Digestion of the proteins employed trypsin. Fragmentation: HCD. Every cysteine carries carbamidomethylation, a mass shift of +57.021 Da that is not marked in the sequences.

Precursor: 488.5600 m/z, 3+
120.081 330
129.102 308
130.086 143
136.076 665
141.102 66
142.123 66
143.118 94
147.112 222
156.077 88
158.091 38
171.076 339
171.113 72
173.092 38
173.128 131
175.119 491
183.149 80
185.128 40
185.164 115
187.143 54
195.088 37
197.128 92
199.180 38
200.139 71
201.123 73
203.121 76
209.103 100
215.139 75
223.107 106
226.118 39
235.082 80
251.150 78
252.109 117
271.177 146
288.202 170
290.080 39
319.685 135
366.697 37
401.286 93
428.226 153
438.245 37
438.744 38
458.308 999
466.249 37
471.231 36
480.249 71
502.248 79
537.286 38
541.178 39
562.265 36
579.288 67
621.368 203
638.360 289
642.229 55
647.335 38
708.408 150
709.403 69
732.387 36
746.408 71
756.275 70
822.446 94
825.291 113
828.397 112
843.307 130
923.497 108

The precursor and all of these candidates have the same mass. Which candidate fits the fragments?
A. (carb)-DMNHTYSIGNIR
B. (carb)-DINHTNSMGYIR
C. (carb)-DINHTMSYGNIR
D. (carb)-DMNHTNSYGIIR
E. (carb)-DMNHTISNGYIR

The peptide is (carb)-DMNHTNSYGIIR (D). Series b and y, matched ions: 7 for A, 3 for B, 3 for C, 13 for D and 7 for E.

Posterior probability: 0.99
Annotated peaks: imm Y (136.076) | int GI-CO (143.118) | y1-NH3 (158.091) | int GI (171.113) | y1 (175.119) | int NH (252.109) | y2-NH3 (271.177) | y2 (288.202) | b2 (290.080) | y3 (401.286) | y4 (458.308) | b4 (541.178) | y10-NH3++ (579.288) | y5 (621.368) | b5 (642.229) | y6 (708.408) | b6 (756.275) | y7 (822.446) | b7-H2O (825.291) | b7 (843.307) | y8 (923.497)